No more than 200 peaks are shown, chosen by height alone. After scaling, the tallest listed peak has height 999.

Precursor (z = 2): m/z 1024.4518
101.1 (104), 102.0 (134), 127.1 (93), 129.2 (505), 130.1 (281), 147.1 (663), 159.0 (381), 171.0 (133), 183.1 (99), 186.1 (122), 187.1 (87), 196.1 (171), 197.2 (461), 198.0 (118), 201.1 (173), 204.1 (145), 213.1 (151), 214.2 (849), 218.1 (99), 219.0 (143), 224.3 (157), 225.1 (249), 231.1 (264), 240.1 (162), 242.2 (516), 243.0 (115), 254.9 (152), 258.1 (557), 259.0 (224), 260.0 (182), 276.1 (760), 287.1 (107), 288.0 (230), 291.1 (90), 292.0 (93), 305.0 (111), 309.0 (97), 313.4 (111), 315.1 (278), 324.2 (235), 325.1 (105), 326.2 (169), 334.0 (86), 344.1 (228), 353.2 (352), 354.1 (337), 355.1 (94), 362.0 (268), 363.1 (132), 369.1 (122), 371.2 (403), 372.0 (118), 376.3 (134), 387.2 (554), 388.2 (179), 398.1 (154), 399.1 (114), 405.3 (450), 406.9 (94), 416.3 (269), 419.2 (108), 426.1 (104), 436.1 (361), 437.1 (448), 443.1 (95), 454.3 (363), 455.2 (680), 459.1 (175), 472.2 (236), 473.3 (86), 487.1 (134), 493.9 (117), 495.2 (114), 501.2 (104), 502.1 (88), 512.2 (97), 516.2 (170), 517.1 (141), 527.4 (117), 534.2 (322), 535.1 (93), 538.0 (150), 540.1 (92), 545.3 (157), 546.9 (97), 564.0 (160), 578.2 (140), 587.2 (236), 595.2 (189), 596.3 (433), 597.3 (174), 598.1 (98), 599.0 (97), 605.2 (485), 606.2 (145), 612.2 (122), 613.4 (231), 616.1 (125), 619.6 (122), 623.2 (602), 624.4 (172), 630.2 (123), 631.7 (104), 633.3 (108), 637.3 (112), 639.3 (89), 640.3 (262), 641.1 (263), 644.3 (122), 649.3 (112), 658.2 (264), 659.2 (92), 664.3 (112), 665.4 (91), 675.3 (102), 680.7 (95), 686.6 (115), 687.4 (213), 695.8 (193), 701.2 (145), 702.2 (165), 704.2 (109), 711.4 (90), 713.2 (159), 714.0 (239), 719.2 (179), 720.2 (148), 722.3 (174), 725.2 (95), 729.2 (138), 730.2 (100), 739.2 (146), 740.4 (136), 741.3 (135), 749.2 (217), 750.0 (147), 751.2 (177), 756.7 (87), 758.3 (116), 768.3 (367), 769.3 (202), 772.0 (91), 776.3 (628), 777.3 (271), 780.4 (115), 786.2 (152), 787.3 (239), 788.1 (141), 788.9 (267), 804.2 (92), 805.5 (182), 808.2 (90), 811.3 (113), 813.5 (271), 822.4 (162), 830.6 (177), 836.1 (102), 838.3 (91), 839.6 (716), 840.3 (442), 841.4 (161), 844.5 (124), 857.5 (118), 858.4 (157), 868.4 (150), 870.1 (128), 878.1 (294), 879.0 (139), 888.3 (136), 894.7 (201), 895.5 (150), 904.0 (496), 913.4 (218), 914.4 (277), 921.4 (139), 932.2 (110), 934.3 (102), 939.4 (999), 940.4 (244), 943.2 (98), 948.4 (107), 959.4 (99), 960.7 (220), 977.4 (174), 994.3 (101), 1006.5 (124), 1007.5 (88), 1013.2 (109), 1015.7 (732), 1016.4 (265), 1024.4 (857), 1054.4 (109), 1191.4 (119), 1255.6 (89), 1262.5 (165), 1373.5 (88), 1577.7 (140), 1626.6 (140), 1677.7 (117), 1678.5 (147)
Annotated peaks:
m/z 101.1: a1
m/z 129.2: y1-H2O
m/z 147.1: y1
m/z 159.0: imm W
m/z 214.2: a2
m/z 225.1: b2-NH3
m/z 242.2: b2
m/z 258.1: y2-H2O
m/z 276.1: y2
m/z 353.2: b3-H2O
m/z 371.2: b3
m/z 372.0: b3 isotope
m/z 387.2: y3-H2O
m/z 405.3: y3
m/z 454.3: b4-H2O
m/z 455.2: b4-NH3
m/z 472.2: b4
m/z 473.3: b4 isotope
m/z 534.2: y4
m/z 535.1: y4 isotope
m/z 596.3: y10++
m/z 605.2: y5
m/z 606.2: y5 isotope
m/z 640.3: b5-H2O
m/z 719.2: y6
m/z 768.3: b6-H2O
m/z 776.3: y7
m/z 777.3: y7 isotope
m/z 839.6: y14++
m/z 857.5: b7
m/z 904.0: y15++
m/z 921.4: y8-H2O
m/z 939.4: y8
m/z 940.4: y8 isotope
m/z 977.4: b8-NH3
m/z 1015.7: precursor-H2O++
m/z 1054.4: y9
m/z 1262.5: y11
m/z 1626.6: b14-NH3
m/z 1677.7: y14
m/z 1678.5: y14 isotope
Matches:
* QLETWQAHDYGNAEEEK (99%)
Theoretical neutral mass: 2046.8919 Da; Error: -1.4 ppm; Explained intensity: 37%; Backbone bonds with an ion: 14 of 16; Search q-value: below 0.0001; Protein match: Midasin (Mdn1, A2ANY6); Location: 5284-5300; Species: Mus musculus; Measured neutral mass: 2046.889 Da

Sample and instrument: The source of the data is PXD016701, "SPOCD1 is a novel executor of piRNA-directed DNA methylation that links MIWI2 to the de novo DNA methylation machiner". The analysed material came from Mus musculus. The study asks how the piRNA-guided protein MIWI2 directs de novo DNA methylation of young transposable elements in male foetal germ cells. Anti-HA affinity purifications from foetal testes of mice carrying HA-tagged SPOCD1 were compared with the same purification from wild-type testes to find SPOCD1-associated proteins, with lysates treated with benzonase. Recorded for this sample: material: foetal testis; time: embryonic day 16.5; genotype: Spocd1 HA-tagged (Spocd1HA/+); treatment: benzonase; extract: anti-HA immunoprecipitation. Protein cleavage by trypsin. Fragmentation was carried out by HCD, with Orbitrap Fusion Lumos as the instrument. Fragments were measured at unit resolution, so match them within 0.5 m/z.